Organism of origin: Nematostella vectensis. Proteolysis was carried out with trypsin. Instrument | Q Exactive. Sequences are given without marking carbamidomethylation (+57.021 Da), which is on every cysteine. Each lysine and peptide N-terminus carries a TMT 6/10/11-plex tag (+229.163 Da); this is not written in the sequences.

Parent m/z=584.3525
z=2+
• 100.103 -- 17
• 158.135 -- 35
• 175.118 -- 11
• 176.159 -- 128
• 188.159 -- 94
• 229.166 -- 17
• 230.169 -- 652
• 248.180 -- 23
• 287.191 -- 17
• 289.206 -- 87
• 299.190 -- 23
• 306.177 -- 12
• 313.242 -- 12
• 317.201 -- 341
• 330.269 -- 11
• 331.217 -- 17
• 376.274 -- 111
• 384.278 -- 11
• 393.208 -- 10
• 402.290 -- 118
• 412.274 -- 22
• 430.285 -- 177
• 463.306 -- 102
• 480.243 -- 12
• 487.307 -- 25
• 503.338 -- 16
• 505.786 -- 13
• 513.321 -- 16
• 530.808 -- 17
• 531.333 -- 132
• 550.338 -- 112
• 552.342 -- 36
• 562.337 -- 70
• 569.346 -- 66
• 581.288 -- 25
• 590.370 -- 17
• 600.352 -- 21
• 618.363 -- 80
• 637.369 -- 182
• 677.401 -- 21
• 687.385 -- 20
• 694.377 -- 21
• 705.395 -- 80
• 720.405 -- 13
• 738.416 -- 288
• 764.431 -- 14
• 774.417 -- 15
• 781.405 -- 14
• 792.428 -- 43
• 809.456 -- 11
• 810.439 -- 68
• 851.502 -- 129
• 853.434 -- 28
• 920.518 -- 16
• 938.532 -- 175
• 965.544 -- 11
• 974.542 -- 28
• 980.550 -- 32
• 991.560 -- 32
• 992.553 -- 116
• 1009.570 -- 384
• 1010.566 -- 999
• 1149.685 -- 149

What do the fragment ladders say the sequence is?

A precursor at m/z 584.3525 with charge 2+ means a neutral mass of 1166.690 Da.

With water plus a proton (19.018) as the starting point, the y ladder from the C-terminus reads:
y1 376.274: +357.256 = K(+229.16)
y2 463.306: +87.032 = S
y3 550.338: +87.032 = S
y4 637.369: +87.031 = S
y5 738.416: +101.047 = T
y6 851.502: +113.086 = L/I
From the end of the y ladder to the whole peptide (MH+): 316.20 = S with the terminal +229.16

b series, reading in from the N-terminus, initial value a proton (1.007):
b1 317.201: +316.194 = S with the terminal +229.16
b2 430.285: +113.084 = L/I
b3 531.333: +101.048 = T
b4 618.363: +87.030 = S
b5 705.395: +87.032 = S
b6 792.428: +87.033 = S
From the final b ion to the whole peptide (MH+ minus water): 357.26 = K(+229.16)

Record: peptide SITSSSK, matched; mass 1166.691 Da, calculated. Note that the steps do not separate L from I.

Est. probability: 99%
Interpreted peaks: 230.17 whole tag, 317.20 b1, 738.42 y5, 637.37 y4, 430.29 b2, 531.33 b3, 851.50 y6, 402.29 a2, 550.34 y3, 376.27 y1, 463.31 y2, 289.21 a1, 618.36 b4, 705.40 b5, 792.43 b6, 412.27 b2-18, 600.35 b4-18, 677.40 a5, 687.39 b5-18, 590.37 a4, 503.34 a3, 513.32 b3-18, 774.42 b6-18, 764.43 a6, 720.41 y5-18